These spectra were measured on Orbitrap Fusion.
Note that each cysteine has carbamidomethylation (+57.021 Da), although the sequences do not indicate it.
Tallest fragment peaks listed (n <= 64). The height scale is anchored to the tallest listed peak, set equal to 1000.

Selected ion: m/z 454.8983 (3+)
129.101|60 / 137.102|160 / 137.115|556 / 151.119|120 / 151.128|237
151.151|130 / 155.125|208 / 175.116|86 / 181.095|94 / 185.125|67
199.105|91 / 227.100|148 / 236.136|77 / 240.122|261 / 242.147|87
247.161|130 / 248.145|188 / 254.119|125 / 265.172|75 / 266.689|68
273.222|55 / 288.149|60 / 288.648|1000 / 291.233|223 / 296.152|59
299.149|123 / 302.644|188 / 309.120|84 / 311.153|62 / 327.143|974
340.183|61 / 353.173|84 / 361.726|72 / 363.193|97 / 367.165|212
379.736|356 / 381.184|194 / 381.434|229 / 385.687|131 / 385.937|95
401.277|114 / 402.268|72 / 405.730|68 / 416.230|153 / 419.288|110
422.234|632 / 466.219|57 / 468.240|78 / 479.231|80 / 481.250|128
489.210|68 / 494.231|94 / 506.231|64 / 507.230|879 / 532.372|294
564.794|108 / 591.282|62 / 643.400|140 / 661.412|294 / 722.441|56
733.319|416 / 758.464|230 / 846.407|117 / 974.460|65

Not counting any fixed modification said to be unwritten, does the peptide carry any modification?
Yes, the peptide carries a heavy SILAC label on R1, phosphorylation on T4, a heavy SILAC label on K9 and a heavy SILAC label on K10.

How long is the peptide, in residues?
The peptide has 10 residues.

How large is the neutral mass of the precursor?
The value is 1361.673 Da, the product of (m/z − 1.00728) and 3.

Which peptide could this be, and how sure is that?
R[Label:13C(6)15N(4)]CPT[Phospho]PEIQK[Label:13C(6)15N(2)]K[Label:13C(6)15N(2)], 99%

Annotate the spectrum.
| m/z | ion |
|---|---|
| 137.115 | y1-H2O |
| 155.125 | y1 |
| 199.105 | internal PE-CO |
| 227.100 | internal PE |
| 242.147 | internal IQ |
| 254.119 | b4-H3PO4²⁺ |
| 265.172 | internal QK[Label:13C(6)15N(2)] |
| 266.689 | y4²⁺ |
| 273.222 | y2-H2O |
| 291.233 | y2 |
| 299.149 | a2 |
| 302.644 | b5-H3PO4²⁺ |
| 327.143 | b2 |
| 340.183 | internal PEI |
| 367.165 | b6-H3PO4²⁺ |
| 379.736 | y6²⁺ |
| 401.277 | y3-H2O |
| 419.288 | y3 |
| 422.234 | p-H3PO4³⁺ |
| 468.240 | internal PEIQ |
| 507.230 | b4-H3PO4 |
| 532.372 | y4 |
| 643.400 | y5-H2O |
| 661.412 | y5 |
| 733.319 | b6-H3PO4 |
| 758.464 | y6 |
| 846.407 | b7-H3PO4 |
| 974.460 | b8-H3PO4 |

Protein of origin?
Ubiquitin carboxyl-terminal hydrolase 8 (USP8, P40818), residues 574 to 583.